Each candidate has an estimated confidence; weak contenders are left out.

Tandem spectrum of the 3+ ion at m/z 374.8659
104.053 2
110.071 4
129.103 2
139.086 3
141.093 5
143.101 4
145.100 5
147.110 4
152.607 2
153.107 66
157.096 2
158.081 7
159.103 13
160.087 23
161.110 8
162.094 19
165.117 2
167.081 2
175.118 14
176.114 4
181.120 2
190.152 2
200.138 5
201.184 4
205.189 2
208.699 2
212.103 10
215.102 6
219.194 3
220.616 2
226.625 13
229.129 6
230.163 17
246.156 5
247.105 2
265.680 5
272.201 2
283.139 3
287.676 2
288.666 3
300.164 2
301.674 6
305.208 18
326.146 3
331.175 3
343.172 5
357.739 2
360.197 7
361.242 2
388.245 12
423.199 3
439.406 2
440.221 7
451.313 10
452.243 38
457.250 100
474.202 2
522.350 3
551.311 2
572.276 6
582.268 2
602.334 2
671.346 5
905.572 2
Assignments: {"y1": 175.118, "y2": 246.156, "y3": 360.197, "y4": 457.250, "y4++": 229.129, "y5": 572.276, "y6": 671.346, "b1": 452.243, "b2": 551.311, "y3-NH3": 343.172, "y4-NH3": 440.221, "y4-NH3++": 220.616, "b3-CH4SO": 602.334, "int. PNA": 283.139, "M immonium": 104.053, "whole tag": 305.208}
Suggested sequence: [iTRAQ8plex]-M[Oxidation]VDPNAR
Estimated confidence: 99%
Modified residues: an iTRAQ 8-plex tag on the N-terminus and oxidation on M1
Share of listed intensity explained: 42%
Precursor neutral mass: 1121.576 Da
Order taken from the database: none

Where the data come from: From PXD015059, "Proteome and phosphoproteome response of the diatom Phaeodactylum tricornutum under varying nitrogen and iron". Organism of origin: Phaeodactylum tricornutum. Recorded for this sample: material: cells; fraction: fraction 2. Analysis was carried out on LTQ Orbitrap Velos.